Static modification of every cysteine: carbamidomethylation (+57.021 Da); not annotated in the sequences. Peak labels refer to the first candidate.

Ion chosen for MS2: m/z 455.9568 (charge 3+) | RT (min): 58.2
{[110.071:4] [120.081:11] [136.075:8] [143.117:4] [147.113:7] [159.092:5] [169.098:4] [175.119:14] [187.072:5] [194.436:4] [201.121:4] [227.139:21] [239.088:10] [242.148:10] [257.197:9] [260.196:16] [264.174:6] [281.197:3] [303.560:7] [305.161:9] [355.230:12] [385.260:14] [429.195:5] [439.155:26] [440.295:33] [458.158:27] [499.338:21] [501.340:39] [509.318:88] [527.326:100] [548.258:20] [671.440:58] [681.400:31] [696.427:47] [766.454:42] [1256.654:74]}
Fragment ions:
* 147.11 = y1
* 260.20 = y2
* 501.34 = y5
* 671.44 = y7
* 440.30 = b4
* 527.33 = b5
* 264.17 = b5++
* 766.45 = b8
* 120.08 = b2-NH3++
* 509.32 = b5-H2O
* 169.10 = internal PA
* 201.12 = internal LS
* 242.15 = internal AAV
* 355.23 = internal AGLL
Ranking:
1) RVALSPAAVAGLLK (0.99)
Modifications: none
Theoretical neutral mass: 1364.8504 Da
Matched intensity: 54%
Bonds covered: 7 of 13
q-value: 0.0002
Taxon: Chlamydomonas reinhardtii
Observed mass: 1364.849 Da
Residues the ladder does not order: R1-L4, P6-A7, A10-L12

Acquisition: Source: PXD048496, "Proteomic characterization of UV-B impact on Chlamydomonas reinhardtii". Organism: Chlamydomonas reinhardtii. The sample: material: cells, membrane-enriched pellet; treatment: UV-B; time: 16 h; medium: High Salt Medium. Digestion was done with trypsin. MS instrument: Q Exactive HF.